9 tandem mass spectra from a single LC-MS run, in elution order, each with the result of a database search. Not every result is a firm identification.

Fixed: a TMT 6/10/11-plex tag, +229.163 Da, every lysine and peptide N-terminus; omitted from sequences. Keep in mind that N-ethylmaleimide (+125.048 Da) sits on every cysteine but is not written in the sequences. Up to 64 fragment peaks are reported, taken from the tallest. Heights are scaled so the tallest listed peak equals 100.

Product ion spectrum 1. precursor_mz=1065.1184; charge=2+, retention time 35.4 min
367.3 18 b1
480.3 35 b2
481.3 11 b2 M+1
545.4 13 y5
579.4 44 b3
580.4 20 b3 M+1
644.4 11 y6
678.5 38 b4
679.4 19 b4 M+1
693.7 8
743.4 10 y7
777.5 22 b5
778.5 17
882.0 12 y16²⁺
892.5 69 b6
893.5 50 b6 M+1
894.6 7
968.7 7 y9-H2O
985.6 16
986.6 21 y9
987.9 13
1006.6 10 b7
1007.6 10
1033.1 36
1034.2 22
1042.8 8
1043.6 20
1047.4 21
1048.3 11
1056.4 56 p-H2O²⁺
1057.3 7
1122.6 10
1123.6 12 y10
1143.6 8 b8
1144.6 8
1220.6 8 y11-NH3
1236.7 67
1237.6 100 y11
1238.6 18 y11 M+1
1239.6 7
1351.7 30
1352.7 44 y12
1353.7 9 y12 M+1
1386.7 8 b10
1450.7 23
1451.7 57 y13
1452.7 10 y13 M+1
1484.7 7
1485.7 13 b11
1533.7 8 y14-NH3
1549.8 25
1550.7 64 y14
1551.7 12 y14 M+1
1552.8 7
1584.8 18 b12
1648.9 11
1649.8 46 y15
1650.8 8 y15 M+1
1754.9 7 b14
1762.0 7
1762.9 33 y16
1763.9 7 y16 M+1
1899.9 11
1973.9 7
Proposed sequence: HLVVVDNHNQ[Deamidated]VVGLVTR (65%); else HLVVVDNHN[Deamidated]QVVGLVTR (15%); else HLVVVDN[Deamidated]HNQVVGLVTR (5%)
From protein: H(+)/Cl(-) exchange transporter 7 (Clcn7, O70496) | Observed mass: 2128.222 Da

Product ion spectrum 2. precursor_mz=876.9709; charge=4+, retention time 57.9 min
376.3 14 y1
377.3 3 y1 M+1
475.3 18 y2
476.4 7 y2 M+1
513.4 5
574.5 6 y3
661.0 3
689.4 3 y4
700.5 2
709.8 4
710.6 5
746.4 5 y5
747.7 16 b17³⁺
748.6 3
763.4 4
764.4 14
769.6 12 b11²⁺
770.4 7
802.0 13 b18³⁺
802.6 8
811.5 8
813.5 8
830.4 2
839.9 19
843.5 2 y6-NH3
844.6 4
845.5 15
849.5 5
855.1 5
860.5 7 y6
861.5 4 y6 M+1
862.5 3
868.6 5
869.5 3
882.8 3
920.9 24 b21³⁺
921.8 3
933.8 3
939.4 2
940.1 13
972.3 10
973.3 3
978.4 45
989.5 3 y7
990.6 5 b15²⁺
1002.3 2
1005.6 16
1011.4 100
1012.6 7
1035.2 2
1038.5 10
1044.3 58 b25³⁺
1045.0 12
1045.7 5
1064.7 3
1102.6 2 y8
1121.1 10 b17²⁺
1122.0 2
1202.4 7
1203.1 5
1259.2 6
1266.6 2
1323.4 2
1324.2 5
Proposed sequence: RNPQREEIIGN[Deamidated]GEQQFIYIENGDVVK (75%); else RN[Deamidated]PQREEIIGNGEQQFIYIENGDVVK (10%); else RNPQ[Deamidated]REEIIGNGEQQFIYIENGDVVK (5%)
Too few site-determining ions to place the modification firmly.
From protein: Endoribonuclease LACTB2 (Lactb2, Q99KR3) | Observed mass: 3503.854 Da

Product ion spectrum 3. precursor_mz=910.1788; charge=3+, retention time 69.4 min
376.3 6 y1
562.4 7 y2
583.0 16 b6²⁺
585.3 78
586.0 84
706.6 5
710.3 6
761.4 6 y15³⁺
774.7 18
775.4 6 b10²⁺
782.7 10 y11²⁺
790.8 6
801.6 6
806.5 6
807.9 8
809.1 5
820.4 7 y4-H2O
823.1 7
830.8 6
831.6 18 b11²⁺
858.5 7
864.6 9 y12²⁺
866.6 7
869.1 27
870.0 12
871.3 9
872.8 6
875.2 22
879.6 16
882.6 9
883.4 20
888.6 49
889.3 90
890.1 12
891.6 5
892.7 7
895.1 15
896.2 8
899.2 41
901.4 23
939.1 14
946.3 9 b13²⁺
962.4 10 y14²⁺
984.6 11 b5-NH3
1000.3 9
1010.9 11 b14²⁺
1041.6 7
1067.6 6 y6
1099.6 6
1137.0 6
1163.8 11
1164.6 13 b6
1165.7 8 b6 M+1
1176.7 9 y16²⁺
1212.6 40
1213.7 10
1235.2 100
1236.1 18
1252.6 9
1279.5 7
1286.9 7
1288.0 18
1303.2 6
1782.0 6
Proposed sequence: FAKPVYPGQ[Deamidated]TLQTEM[Oxidation]WK (35%); else FAKPVYPGQTLQTEM[Oxidation]WK with an M+1 precursor (25%); else another sequence or form (40%)
The 1 Da shift has two readings: isotope or deamidation.
Observed mass: 2727.515 Da

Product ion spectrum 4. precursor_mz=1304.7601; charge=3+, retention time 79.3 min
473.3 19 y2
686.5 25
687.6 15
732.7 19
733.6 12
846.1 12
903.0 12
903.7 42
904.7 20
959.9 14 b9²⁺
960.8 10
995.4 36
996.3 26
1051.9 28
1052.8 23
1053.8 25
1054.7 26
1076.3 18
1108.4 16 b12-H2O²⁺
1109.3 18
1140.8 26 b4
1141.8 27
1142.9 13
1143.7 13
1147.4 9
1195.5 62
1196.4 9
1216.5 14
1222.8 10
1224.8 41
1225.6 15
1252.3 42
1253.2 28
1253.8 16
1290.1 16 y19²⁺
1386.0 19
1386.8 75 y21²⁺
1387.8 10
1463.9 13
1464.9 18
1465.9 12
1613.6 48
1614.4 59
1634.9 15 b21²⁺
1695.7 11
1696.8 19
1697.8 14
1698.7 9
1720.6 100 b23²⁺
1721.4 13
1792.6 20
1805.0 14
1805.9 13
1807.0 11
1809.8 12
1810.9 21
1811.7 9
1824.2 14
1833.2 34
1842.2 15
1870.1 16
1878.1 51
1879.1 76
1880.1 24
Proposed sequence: KKPVPPKPEDLSVICFTSGTTGDPK (60%); else another sequence or form (40%)
Observed mass: 3911.258 Da

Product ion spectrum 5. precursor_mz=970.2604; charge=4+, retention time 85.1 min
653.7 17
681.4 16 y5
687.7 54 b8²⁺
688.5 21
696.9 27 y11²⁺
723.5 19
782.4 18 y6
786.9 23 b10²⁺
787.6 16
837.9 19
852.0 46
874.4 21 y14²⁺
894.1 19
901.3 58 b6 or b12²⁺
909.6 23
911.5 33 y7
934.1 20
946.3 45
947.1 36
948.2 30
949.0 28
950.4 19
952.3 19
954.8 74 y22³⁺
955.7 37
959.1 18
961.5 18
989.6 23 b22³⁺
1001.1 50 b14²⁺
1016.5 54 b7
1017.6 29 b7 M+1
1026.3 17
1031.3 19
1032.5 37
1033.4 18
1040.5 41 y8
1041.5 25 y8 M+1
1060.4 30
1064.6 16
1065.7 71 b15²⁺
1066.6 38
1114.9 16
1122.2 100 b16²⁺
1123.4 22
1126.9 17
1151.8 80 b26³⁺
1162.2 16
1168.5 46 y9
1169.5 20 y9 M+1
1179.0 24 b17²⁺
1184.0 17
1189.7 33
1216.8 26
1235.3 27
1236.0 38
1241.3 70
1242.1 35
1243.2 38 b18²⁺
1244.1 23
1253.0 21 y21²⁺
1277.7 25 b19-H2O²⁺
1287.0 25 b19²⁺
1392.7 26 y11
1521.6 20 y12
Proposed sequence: TVQETIDKAQEVEAELLESHQEETQQLHR with an M+1 precursor (95%)
Formula: C159[13C]8H272N44[15N]2O59 | Monoisotopic mass: 3875.9907 Da | Intensity explained: 52% | Backbone bonds with an ion: 15 of 28 | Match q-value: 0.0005 | From protein: Golgin subfamily A member 4 (Golga4, Q91VW5) | Observed mass: 3877.012 Da (M+1 peak) | Order not fixed by the main ion series: T1-D7, A9-Q10, E11-A14, L27-R29

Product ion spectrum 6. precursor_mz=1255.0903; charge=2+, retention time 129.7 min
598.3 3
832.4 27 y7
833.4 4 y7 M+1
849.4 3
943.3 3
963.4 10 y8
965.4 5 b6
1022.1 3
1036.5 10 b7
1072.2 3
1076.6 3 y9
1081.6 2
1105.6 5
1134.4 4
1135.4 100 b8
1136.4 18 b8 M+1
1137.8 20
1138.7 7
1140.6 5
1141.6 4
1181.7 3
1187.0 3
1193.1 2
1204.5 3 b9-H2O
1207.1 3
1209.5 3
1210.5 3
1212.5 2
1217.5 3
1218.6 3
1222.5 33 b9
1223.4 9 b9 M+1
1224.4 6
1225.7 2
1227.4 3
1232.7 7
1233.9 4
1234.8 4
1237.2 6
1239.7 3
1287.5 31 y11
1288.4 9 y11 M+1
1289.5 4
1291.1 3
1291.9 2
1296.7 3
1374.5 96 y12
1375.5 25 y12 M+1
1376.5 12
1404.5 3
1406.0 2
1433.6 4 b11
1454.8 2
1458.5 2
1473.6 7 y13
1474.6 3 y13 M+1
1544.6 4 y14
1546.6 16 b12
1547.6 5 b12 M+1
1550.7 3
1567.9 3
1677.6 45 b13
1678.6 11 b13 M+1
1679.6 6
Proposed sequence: STGCDFAVSPNLMPMQQIST[Formyl] (25%); else STGCDFAVSPNLMPMQQIS[Formyl]T (15%); else another sequence or form (60%)
Too few site-determining ions to place the modification firmly.
Observed mass: 2508.166 Da

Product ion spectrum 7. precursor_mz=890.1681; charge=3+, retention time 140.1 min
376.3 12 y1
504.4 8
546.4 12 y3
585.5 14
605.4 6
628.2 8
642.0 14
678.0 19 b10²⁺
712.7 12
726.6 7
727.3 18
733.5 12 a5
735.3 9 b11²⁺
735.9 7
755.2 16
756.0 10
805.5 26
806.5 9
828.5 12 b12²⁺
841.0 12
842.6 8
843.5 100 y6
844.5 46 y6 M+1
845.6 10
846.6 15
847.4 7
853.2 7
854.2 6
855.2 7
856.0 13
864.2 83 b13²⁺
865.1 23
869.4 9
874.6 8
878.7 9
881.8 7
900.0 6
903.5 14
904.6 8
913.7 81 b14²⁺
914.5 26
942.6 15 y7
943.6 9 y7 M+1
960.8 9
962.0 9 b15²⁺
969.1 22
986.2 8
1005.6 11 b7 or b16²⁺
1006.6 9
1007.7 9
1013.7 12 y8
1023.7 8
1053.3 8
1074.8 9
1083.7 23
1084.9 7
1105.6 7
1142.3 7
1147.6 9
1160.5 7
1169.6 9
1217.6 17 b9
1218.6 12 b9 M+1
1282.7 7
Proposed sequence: MLISSEDVLHS[Formyl]WAVPSLGLK (90%)
Formula: C116[13C]8H200N26[15N]2O34S | Monoisotopic mass: 2667.4712 Da | Intensity explained: 48% | Backbone bonds with an ion: 9 of 19 | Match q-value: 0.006 | Observed mass: 2667.482 Da | Order not fixed by the main ion series: M1-L9, S16-L17, G18-L19

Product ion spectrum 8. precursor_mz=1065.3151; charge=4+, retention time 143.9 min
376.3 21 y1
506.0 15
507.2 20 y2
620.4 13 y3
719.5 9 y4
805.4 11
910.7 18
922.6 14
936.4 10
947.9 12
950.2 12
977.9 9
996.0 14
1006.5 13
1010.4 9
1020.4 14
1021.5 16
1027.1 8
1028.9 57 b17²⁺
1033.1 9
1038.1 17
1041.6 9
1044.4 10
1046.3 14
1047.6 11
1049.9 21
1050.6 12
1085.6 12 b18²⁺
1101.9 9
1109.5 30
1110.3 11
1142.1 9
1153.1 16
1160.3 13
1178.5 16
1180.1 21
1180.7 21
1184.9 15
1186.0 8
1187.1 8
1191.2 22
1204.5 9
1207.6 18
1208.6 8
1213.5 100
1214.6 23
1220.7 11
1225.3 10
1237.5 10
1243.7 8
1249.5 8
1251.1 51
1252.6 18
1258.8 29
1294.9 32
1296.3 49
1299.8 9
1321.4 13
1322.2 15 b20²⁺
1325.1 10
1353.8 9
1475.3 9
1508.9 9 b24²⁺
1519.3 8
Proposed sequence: LISSLQAQLDQSEQASQLDKSSAEMEDFVLMK with an M+1 precursor (80%); else another sequence or form (20%)
Observed mass: 4257.231 Da (M+1 peak)

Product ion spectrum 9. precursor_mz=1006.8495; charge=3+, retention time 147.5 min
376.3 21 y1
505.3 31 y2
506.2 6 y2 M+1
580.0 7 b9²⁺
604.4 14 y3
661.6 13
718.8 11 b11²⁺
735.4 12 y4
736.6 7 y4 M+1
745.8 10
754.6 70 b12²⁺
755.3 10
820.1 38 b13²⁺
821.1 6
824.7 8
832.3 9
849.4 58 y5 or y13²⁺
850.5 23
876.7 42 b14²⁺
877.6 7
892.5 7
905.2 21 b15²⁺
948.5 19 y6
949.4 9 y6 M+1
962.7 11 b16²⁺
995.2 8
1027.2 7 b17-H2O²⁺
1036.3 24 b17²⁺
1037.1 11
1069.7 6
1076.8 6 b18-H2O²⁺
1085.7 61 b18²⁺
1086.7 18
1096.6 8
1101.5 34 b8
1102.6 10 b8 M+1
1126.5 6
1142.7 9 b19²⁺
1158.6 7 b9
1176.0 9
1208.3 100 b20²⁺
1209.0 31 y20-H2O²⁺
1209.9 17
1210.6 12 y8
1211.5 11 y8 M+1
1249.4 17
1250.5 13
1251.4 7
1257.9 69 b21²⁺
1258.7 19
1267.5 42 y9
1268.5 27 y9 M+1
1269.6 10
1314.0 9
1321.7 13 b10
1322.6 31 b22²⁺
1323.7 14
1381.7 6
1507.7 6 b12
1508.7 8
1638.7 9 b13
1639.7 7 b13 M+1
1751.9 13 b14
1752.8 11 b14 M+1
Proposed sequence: ILQS[Formyl]SSEVGYDAMLGDFVNMVEK (30%); else ILQSS[Formyl]SEVGYDAMLGDFVNMVEK (30%); else ILQSSS[Formyl]EVGYDAMLGDFVNMVEK (30%); else another sequence or form (10%)
Too few site-determining ions to place the modification firmly.
From protein: 60 kDa heat shock protein, mitochondrial (Hspd1, P63038) | Observed mass: 3017.527 Da

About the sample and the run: Material from Mus musculus was analysed. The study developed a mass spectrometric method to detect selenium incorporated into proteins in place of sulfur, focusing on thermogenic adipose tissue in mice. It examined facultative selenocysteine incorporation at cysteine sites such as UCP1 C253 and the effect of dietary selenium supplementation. Digestion protease: trypsin. MS2 spectra: CID, acquired on LTQ Orbitrap Velos. Expect fragment mass errors of up to 0.5 m/z.